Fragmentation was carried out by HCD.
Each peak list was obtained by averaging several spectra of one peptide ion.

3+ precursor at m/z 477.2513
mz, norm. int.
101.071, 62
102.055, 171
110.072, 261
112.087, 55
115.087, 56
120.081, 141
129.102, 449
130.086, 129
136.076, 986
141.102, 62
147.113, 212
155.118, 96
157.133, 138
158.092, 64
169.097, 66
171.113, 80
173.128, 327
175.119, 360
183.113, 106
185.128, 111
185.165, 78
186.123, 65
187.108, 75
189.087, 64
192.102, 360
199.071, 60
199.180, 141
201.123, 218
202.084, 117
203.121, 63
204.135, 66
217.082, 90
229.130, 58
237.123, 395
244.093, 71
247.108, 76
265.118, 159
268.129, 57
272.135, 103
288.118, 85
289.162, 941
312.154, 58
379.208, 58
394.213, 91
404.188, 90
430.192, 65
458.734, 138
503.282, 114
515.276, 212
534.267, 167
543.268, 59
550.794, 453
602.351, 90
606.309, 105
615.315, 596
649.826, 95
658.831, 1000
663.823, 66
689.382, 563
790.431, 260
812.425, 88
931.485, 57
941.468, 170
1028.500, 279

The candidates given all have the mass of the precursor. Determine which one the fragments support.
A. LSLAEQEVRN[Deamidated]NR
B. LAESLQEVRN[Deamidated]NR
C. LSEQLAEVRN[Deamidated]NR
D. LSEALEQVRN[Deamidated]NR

D (LSEALEQVRN[Deamidated]NR). b and y ions with a match: 7 for A, 7 for B, 7 for C and 10 for D.

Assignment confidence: strong, 95%
Annotated peaks: 101.071 (imm. Q), 102.055 (imm. E), 112.087 (imm. R-NH3), 157.133 (AL-CO internal), 158.092 (y1-NH3), 173.128 (a2), 175.119 (y1), 183.113 (b2-H2O), 185.128 (AL internal), 189.087 (SE-CO internal), 199.071 (SE-H2O internal), 201.123 (b2), 217.082 (SE internal), 272.135 (y2-NH3), 288.118 (SEA internal), 289.162 (y2), 312.154 (b3-H2O), 394.213 (y6++), 404.188 (y3), 458.734 (y7++), 515.276 (y8++), 543.268 (y4-NH3), 550.794 (y9++), 606.309 (y10-H2O++), 615.315 (y10++), 649.826 (y11-H2O++), 658.831 (y11++)